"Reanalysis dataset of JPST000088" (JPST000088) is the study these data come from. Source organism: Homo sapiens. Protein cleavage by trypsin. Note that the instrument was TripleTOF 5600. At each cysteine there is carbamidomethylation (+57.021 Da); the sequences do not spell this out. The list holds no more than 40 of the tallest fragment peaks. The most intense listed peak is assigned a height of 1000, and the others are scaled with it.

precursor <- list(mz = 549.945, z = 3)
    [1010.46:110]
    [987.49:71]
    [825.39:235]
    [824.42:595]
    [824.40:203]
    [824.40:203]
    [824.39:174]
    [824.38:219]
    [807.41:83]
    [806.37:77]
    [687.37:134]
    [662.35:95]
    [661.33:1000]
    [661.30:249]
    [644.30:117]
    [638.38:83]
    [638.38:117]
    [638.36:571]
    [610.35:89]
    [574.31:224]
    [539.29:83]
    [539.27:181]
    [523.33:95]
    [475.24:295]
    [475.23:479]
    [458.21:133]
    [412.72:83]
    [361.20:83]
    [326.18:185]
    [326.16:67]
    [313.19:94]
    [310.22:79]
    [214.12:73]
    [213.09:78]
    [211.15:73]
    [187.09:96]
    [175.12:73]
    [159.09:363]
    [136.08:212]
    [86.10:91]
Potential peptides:
- DPIVNVWYSVNGER: 99%
Modified residues: none
Formula: C74H110N20O23
Monoisotopic mass: 1646.8053 Da
Cleavages seen: 7 of 13
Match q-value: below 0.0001
Species: Homo sapiens
Measured neutral mass: 1646.813 Da
Residues whose order the peaks leave open: D1-P2, V4-N5, S9-V10, N11-R14
What each peak is: 475.23 y(4), 661.33 y(6), 824.39 y(7), 1010.46 y(8), 213.09 b(2), 326.18 b(3), 539.29 b(5), 638.36 b(6), 824.42 b(7), 987.49 b(8), 644.30 y(6)-17, 806.37 y(7)-18, 807.41 b(7)-17, 610.35 a(6), 86.10 immonium L/I, 136.08 immonium Y, 159.09 immonium W